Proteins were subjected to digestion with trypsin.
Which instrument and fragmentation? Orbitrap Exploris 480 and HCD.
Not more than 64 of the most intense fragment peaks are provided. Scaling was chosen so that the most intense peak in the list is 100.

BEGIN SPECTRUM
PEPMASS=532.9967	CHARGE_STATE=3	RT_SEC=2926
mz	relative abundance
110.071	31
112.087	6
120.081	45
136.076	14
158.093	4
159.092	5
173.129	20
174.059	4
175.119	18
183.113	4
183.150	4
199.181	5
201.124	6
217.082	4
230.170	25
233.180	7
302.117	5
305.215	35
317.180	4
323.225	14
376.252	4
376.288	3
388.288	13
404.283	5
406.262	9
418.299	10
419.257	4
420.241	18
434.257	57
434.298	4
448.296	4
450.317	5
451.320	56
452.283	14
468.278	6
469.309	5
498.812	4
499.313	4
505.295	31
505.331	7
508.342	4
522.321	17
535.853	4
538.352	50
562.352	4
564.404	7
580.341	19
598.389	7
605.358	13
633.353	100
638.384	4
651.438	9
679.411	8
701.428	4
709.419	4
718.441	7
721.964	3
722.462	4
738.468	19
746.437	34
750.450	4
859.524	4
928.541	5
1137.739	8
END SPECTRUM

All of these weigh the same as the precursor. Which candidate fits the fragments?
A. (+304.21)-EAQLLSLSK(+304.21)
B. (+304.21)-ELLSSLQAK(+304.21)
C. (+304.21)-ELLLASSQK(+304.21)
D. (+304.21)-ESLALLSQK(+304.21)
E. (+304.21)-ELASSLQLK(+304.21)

(A)
Matching the b and y ions to the spectrum gives 9 for A, 2 for B, 2 for C, 2 for D and 3 for E.

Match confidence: 0.99
Identified fragments: int(LS-CO) 173.129, int(LS-H2O) 183.113, int(LS) 201.124, tag ion 305.215, a1 406.262, b1 434.257, y1-NH3 434.298, y1 451.320, b2 505.295, y2 538.352, a3 605.358, b3 633.353, y3 651.438, a4 718.441, y4 738.468, b4 746.437, b5 859.524, b6-H2O 928.541